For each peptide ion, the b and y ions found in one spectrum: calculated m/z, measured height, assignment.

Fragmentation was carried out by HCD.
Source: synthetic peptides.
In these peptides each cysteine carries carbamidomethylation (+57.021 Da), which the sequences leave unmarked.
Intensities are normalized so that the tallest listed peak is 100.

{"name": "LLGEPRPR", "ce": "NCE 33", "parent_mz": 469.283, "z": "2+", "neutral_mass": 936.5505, "mzs": [175.119, 227.175, 263.166, 272.172, 284.197, 327.688, 356.198, 412.741, 413.239, 525.326, 654.368, 666.393, 711.390, 824.474], "intensities": [24, 22, 100, 17, 12, 2, 14, 43, 19, 32, 2, 4, 35, 8], "ion": ["y1+", "b2+", "y4++", "y2+", "b3+", "y5++", "y6++", "y7++", "b4+", "y4+", "y5+", "b6+", "y6+", "y7+"]}

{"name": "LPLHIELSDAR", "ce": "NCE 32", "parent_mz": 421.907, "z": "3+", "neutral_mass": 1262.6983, "mzs": [175.119, 211.144, 246.156, 352.211, 361.183, 448.215, 461.287, 470.746, 527.288, 561.299, 574.371, 575.814, 690.342, 703.414, 803.426, 940.485, 1053.569], "intensities": [9, 5, 100, 5, 12, 27, 14, 57, 11, 26, 2, 24, 41, 8, 43, 14, 2], "ion": ["y1+", "b2+", "y2+", "b6++", "y3+", "y4+", "b4+", "y8++", "y9++", "y5+", "b5+", "y10++", "y6+", "b6+", "y7+", "y8+", "y9+"]}

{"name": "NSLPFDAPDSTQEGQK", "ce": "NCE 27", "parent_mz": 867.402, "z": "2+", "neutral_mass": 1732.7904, "mzs": [147.113, 202.082, 315.166, 332.193, 412.219, 461.235, 589.294, 661.797, 674.314, 690.342, 710.323, 745.352, 766.865, 777.374, 892.401, 989.453, 1060.491, 1175.517, 1322.586, 1402.612, 1419.639], "intensities": [2, 16, 32, 3, 1, 2, 2, 1, 1, 2, 100, 3, 17, 6, 2, 52, 18, 15, 6, 2, 69], "ion": ["y1+", "b2+", "b3+", "y3+", "b4+", "y4+", "y5+", "y12++", "b6+", "y6+", "y13++", "b7+", "y14++", "y7+", "y8+", "y9+", "y10+", "y11+", "y12+", "b13+", "y13+"]}